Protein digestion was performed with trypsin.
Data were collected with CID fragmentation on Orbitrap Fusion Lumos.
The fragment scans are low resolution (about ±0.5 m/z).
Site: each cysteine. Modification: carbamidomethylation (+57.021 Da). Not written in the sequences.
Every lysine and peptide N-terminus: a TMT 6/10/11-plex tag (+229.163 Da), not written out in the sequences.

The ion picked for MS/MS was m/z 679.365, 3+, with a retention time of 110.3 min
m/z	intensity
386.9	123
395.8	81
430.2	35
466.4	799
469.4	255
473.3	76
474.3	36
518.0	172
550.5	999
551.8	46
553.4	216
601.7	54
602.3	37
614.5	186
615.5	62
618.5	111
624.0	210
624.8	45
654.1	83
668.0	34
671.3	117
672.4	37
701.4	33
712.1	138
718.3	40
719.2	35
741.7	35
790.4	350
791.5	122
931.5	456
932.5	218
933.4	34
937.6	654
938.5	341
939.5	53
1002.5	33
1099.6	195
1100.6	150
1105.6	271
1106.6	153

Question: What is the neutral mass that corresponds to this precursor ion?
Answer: A neutral mass of 2035.073 Da follows from (m/z − 1.00728) × 3.

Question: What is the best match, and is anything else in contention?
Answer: LFQTAFPAPYGPSPASR - 0.99

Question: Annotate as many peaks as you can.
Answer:
m/z 395.8: b5(2+)
m/z 430.2: y4
m/z 466.4: y9(2+)
m/z 469.4: b6(2+)
m/z 518.0: b7(2+)
m/z 550.5: y11(2+)
m/z 553.4: b8(2+)
m/z 614.5: y6
m/z 615.5: y6 13C
m/z 618.5: b3
m/z 624.0: y12(2+)
m/z 671.3: y7
m/z 672.4: y7 13C
m/z 712.1: b11(2+)
m/z 790.4: b5
m/z 791.5: b5 13C
m/z 931.5: y9 or b16(2+)
m/z 937.6: b6
m/z 938.5: b6 13C
m/z 1002.5: y10
m/z 1099.6: y11
m/z 1100.6: y11 13C
m/z 1105.6: b8
m/z 1106.6: b8 13C

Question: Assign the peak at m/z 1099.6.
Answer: The peak at m/z 1099.6 is the ion y11, which here means the last 11 residues (PAPYGPSPASR), charge 1+.

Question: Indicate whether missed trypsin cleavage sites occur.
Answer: Missed cleavages: none.